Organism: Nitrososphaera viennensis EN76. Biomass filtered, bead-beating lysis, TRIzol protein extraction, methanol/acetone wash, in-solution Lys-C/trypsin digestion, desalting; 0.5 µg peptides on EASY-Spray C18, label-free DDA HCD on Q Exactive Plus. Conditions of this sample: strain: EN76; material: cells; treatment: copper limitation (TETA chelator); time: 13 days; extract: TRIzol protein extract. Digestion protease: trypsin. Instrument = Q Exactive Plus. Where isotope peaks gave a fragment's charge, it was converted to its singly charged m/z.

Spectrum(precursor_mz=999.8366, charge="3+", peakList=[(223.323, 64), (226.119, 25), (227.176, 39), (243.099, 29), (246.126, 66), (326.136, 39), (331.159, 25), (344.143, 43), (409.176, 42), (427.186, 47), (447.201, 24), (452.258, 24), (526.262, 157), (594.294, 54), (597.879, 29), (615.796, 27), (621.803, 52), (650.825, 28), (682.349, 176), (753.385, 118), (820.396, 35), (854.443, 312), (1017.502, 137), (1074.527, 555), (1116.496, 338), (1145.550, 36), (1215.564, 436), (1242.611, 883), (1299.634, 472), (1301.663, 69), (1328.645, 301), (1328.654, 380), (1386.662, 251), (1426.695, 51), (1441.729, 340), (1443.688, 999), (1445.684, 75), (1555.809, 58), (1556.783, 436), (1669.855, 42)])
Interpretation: (ac)-AETTQKHYDVIIIGSGPAGYTAGVYTSR
Est. probability: 0.99
Modifications: acetylation on the N-terminus | Chemical formula: C133H205N35O44 | Calculated monoisotopic mass: 2996.4880 Da | Precursor mass error: +0.0 ppm | Taxon: Nitrososphaera viennensis | Observed mass: 2996.488 Da
Matched peaks:
226.119  internal GPA
227.176  internal II
243.099  b2
326.136  b3-H2O
331.159  internal TTQ
344.143  b3
427.186  b4-H2O
526.262  y4
621.803  y12^2
682.349  y6
753.385  y7
820.396  b7-H2O
854.443  y8
1017.502  y9
1074.527  y10
1116.496  b9
1145.550  y11
1215.564  b10
1242.611  y12
1299.634  y13
1328.645  b11
1386.662  y14
1441.729  b12
1443.688  y15
1556.783  y16
1669.855  y17